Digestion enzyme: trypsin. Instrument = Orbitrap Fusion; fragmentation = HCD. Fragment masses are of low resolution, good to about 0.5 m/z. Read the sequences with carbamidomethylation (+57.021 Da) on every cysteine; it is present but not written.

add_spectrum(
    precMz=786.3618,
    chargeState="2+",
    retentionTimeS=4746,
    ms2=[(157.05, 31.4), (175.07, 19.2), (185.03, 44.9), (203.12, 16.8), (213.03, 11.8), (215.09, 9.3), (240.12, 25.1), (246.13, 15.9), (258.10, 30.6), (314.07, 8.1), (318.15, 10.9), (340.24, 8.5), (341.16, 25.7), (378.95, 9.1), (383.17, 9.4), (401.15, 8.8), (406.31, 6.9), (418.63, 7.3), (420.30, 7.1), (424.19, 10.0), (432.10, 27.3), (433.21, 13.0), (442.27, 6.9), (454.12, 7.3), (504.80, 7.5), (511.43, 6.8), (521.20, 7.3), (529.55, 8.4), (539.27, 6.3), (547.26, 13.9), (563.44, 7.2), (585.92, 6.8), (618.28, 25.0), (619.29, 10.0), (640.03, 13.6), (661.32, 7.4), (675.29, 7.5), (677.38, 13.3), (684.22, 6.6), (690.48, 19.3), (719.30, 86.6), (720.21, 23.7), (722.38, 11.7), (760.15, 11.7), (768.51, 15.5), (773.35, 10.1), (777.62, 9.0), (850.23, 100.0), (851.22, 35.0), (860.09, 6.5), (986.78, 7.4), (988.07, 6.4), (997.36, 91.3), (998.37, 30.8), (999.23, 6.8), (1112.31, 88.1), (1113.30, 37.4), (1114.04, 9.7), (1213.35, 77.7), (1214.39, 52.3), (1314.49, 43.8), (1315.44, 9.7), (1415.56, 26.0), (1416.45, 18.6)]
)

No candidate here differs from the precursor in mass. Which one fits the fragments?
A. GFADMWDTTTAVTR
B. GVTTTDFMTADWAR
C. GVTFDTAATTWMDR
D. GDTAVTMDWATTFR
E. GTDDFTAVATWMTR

Answer: B

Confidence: 0.99
Fragment assignments:
157.05: b2
175.07: y1
240.12: b3-H2O
246.13: y2
258.10: b3
341.16: b4-H2O
432.10: y3
442.27: b5-H2O
547.26: y4 or a6
618.28: y5
619.29: y5 M+1
719.30: y6
720.21: y6 M+1
722.38: b7
777.62: p-H2O^2
850.23: y7
851.22: y7 M+1
997.36: y8
998.37: y8 M+1
1112.31: y9
1113.30: y9 M+1
1213.35: y10
1214.39: y10 M+1
1314.49: y11
1315.44: y11 M+1
1415.56: y12
1416.45: y12 M+1